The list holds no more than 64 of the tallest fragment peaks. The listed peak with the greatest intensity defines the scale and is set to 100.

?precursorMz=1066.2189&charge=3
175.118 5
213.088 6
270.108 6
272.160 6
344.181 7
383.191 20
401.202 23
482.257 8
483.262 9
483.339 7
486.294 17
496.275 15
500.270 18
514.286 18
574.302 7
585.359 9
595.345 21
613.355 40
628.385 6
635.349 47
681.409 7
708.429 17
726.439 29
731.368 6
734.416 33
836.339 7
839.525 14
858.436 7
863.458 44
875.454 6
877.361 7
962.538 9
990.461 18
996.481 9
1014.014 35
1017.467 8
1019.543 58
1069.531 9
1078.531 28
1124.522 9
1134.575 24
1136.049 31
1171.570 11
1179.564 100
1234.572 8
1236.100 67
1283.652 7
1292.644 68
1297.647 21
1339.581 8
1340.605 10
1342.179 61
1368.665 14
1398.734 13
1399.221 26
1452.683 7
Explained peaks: 175.118 y1; 635.349 y5; 734.416 y6; 863.458 y7; 962.538 y8; 1019.543 y9; 1134.575 y10; 1297.647 y11; 1368.665 y12; 1014.014 y17++; 1078.531 y18++; 1136.049 y19++; 1179.564 y20++; 1236.100 y21++; 1292.644 y22++; 1342.179 y23++; 1398.734 y24++; 272.160 b3; 401.202 b4; 514.286 b5; 613.355 b6; 726.439 b7; 839.525 b8; 858.436 b15++; 1069.531 y18-H2O++; 1283.652 y22-H2O++; 383.191 b4-H2O; 496.275 b5-H2O; 595.345 b6-H2O; 708.429 b7-H2O; 486.294 a5; 585.359 a6; 344.181 int TEI
Interpretation: LGTEIVLISDEPYRELAYDGVEVPYVTR
Confidence: 0.99
Next best: none
Chemical formula: C145H226N34O47; Precursor error: +0.3 ppm; Intensity explained: 81%; Order taken from the database: L1-T3, P12-E15, P24-T27

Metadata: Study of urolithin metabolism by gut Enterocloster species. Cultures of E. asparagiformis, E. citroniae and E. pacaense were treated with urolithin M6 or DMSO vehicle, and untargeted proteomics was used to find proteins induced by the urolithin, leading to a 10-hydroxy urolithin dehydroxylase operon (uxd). Experimental condition: material: cell lysate; treatment: vehicle (DMSO); time: 4 h. enzyme=trypsin. MS instrument: Orbitrap Fusion.